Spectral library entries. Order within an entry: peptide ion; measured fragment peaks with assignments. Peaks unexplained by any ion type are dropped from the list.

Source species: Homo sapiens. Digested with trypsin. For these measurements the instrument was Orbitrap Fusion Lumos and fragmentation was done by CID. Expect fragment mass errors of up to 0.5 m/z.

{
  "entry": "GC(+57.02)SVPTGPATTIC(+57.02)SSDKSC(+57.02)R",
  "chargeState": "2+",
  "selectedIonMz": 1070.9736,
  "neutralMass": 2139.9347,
  "mz_values": [422.27,550.37,551.32,741.92,770.64,839.51,860.76,869.68,919.42,999.51,1000.52,1112.61,1213.64,1214.75,1314.68,1315.70,1482.90,1483.79,1539.78,1540.90,1737.95,1738.91],
  "intensity_values": [48,140,52,63,60,77,138,1000,138,160,65,65,130,51,67,53,152,77,103,84,274,284],
  "label": ["y3","y4","y4 M+1","y13^2","y14^2","y7","b17^2 or y16-H2O^2","y16^2","y17^2","y8","y8 M+1","y9","y10","y10 M+1","y11","y11 M+1","y13","y13 M+1","y14","y14 M+1","y16","y16 M+1"]
}
Probability: 99%